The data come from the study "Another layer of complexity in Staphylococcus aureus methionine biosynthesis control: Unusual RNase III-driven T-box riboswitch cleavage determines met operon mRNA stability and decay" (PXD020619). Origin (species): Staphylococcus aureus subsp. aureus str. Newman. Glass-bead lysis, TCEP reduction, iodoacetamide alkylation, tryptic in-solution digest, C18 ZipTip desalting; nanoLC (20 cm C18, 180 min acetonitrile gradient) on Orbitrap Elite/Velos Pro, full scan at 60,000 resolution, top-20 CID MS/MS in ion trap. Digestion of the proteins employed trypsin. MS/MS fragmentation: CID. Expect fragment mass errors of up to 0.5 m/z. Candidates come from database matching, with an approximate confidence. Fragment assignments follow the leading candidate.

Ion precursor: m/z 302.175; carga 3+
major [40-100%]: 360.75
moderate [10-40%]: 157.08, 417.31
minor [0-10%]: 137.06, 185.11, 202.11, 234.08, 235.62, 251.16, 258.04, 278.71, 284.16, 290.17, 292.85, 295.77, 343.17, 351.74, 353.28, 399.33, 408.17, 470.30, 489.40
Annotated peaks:
y4 470.30
y6++ +LH 360.75
b2 +AL 185.11
y6-H2O++ 351.74
a2 or y1-H2O 157.08
y7++ or b4-H2O 417.31
Potential peptides:
1) ALLHASHR	confident
Modified residues: none
Monoisotopic mass: 903.5039 Da
Share of listed intensity explained: 82%
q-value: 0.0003
Order taken from the database: A1-L2, L3-H4, A5-R8